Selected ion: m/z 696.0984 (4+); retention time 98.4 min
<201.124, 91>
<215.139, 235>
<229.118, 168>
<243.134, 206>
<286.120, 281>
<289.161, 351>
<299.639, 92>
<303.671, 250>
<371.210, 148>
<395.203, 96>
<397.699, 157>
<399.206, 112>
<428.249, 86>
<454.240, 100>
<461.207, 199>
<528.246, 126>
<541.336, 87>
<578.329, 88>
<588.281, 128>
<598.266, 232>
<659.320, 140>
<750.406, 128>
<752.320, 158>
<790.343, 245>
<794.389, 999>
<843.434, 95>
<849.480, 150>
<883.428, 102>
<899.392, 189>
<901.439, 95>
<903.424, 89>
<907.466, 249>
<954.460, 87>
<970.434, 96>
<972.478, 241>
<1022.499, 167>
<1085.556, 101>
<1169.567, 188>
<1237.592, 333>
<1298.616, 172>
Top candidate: ELAAC(+57.02)KIDAIPGMIEFDIPVHGDNR
Match confidence: 0.99
Modified residues: carbamidomethylation on C5; Molecular formula: C121H193N33O38S2; Calculated mass: 2780.3626 Da
Fragment matches:
* 201.124 = ID-CO internal
* 215.139 = a2
* 229.118 = ID internal
* 243.134 = b2
* 286.120 = PGM internal
* 289.161 = y2
* 299.639 = y5²⁺
* 397.699 = y7²⁺
* 399.206 = IPGM internal
* 428.249 = KIDA internal
* 454.240 = y8²⁺
* 461.207 = y4
* 528.246 = PGMIE internal
* 598.266 = y5
* 794.389 = y7
* 883.428 = b8-H2O
* 901.439 = b8
* 907.466 = y8
* 954.460 = b9-H2O
* 972.478 = b9
* 1022.499 = y9
* 1085.556 = b10
* 1169.567 = y10
* 1298.616 = y11

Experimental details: The origin of the sample is Streptococcus mutans serotype C. Experimental condition: material: cytoplasmic membrane; medium: Terleckyj defined medium; genotype: wild type. The proteins were cleaved with trypsin. Mass spectrometer used: Q Exactive HF.